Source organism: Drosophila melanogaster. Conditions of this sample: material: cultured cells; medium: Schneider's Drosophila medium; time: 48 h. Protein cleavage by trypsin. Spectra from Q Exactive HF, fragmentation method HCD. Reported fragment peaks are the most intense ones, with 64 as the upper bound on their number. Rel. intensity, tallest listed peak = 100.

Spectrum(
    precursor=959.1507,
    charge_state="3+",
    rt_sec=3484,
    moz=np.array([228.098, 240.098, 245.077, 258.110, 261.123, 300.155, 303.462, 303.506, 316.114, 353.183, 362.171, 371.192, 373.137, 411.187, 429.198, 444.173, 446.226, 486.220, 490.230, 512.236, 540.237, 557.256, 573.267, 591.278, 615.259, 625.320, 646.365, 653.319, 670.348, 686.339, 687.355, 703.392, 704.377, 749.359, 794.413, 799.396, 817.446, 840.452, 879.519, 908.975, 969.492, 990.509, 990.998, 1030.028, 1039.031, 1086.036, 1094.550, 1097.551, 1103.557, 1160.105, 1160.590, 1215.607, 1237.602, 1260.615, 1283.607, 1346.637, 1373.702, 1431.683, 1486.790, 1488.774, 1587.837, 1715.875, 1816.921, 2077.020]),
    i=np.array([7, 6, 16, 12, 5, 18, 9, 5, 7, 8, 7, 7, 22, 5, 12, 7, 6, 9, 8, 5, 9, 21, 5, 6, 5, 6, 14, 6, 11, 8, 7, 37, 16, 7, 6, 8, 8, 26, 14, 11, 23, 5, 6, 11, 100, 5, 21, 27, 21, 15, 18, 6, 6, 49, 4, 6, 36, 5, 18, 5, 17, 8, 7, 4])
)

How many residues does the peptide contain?
Number of residues: 24.

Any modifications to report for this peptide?
The answer is no.

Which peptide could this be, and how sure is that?
LADEQLEPYTQTLLYQEHGPFQVR, probability 99%

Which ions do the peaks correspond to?
y5	646.37
y6	703.39
y7	840.45
y8	969.49
y9	1097.55
y10	1260.62
y11	1373.70
y11^2	687.36
y12	1486.79
y13	1587.84
y13^2	794.41
y14	1715.88
y15	1816.92
y15^2	908.98
y16^2	990.51
y17^2	1039.03
y18^2	1103.56
y19^2	1160.11
b3	300.16
b4	429.20
b5	557.26
b6	670.35
b7	799.40
b21^2	1237.60
y17-H2O^2	1030.03
y18-H2O^2	1094.55
y20-NH3^2	1215.61
b4-H2O	411.19
b5-NH3	540.24
b6-NH3	653.32
internal EQ-H2O	240.10
internal DE	245.08
internal EQ	258.11
internal PY	261.12
internal ADE	316.11
internal EQL-H2O	353.18
internal PYT	362.17
internal EQL	371.19
internal DEQ	373.14
internal ADEQ	444.17
internal DEQL	486.22
internal PYTQ	490.23
internal PYTQT	591.28

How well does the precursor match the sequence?
The calculated m/z is 959.1469, so the error is +4.0 ppm.

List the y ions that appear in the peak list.
y5, y6, y7, y8, y9, y10, y11, y12, y13, y14, y15, y16, y17, y18 and y19.